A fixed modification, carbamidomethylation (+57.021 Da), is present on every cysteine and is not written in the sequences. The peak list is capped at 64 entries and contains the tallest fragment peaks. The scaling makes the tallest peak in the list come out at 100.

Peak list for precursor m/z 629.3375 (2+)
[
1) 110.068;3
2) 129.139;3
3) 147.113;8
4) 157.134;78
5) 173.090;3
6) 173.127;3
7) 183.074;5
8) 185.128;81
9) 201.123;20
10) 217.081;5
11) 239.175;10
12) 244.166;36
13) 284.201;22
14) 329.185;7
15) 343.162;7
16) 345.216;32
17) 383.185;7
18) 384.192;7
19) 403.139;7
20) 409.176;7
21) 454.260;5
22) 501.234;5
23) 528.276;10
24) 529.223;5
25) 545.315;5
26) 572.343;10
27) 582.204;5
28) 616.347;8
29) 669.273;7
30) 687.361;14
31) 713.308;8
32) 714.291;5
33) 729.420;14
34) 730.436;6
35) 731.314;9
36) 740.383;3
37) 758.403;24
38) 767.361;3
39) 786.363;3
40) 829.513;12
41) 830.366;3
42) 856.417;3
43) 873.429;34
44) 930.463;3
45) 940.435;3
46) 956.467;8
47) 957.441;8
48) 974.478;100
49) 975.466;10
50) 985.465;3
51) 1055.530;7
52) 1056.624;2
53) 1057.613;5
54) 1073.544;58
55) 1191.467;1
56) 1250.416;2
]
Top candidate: ALVTDADNLTPK (high, 99%)
Modifications: none | Calculated mass: 1256.6612 Da | Cleavages seen: 9 of 11 | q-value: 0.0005 | Protein: Disease resistance response protein DRRG49-C (DRR49a, A0A1S2XDV2) | Taxon: Cicer arietinum | Measured neutral mass: 1256.660 Da
Labelled peaks: {"147.113": "y1", "244.166": "y2", "345.216": "y3", "572.343": "y5", "687.361": "y6", "758.403": "y7", "873.429": "y8", "974.478": "y9", "1073.544": "y10", "185.128": "b2", "284.201": "b3", "740.383": "y7-H2O", "856.417": "y8-NH3", "956.467": "y9-H2O", "957.441": "y9-NH3", "1055.530": "y10-H2O", "528.276": "y10-H2O++", "157.134": "a2", "173.127": "VT-CO internal", "201.123": "VT internal", "217.081": "TD internal", "329.185": "NLT internal", "343.162": "DNL internal"}

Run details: Sample from Cicer arietinum. The peptides result from digestion with trypsin. Instrument = TripleTOF 6600.